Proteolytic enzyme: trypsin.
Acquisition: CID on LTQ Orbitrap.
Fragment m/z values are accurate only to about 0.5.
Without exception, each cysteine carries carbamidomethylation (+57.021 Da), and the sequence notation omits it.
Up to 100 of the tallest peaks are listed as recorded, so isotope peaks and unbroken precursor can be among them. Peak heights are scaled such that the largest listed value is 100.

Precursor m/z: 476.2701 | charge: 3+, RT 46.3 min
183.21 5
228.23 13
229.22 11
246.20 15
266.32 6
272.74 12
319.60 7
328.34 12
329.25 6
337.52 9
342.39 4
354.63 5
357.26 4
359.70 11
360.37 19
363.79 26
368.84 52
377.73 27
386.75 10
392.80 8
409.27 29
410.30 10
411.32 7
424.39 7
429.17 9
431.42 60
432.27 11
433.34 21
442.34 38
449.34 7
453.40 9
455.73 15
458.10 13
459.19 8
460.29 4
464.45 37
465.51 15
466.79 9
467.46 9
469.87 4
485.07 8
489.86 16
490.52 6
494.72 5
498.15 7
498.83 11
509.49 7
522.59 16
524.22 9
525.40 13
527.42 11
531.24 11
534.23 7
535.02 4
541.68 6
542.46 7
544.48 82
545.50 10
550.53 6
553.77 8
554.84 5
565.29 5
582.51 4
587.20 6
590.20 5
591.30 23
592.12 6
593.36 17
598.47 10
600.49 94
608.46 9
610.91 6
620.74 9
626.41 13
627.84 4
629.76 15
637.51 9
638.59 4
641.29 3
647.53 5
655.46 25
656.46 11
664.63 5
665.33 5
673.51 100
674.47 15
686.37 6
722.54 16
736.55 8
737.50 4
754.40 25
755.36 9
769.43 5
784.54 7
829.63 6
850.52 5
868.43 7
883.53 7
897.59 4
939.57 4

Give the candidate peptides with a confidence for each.
VKPDGTGVELANVK
Confidence in the match: firm
Not ruled out: none in contention

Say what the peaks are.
{"246.20": "y2", "360.37": "y3", "431.42": "y4", "544.48": "y5", "272.74": "y5++", "673.51": "y6", "337.52": "y6++", "386.75": "y7++", "829.63": "y8", "600.49": "y12++", "664.63": "y13++", "228.23": "b2", "598.47": "b6", "328.34": "b7++", "883.53": "b9", "442.34": "b9++", "498.83": "b10++", "527.42": "y5-NH3", "736.55": "b8-H2O", "368.84": "b8-H2O++", "433.34": "b9-H2O++", "489.86": "b10-H2O++", "525.40": "b11-H2O++", "432.27": "y4 iso1", "545.50": "y5 iso1", "674.47": "y6 iso1"}

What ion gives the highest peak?
The peak at m/z 673.51 is assigned to y6, which represents the last 6 residues (ELANVK), charge 1+.

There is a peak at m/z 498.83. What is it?
The signal at m/z 498.83 is annotated b10++: the first 10 residues (VKPDGTGVEL), charge 2+.

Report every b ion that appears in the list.
b2, b6, b7, b9 and b10.

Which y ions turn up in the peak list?
y2, y3, y4, y5, y6, y7, y8, y12 and y13.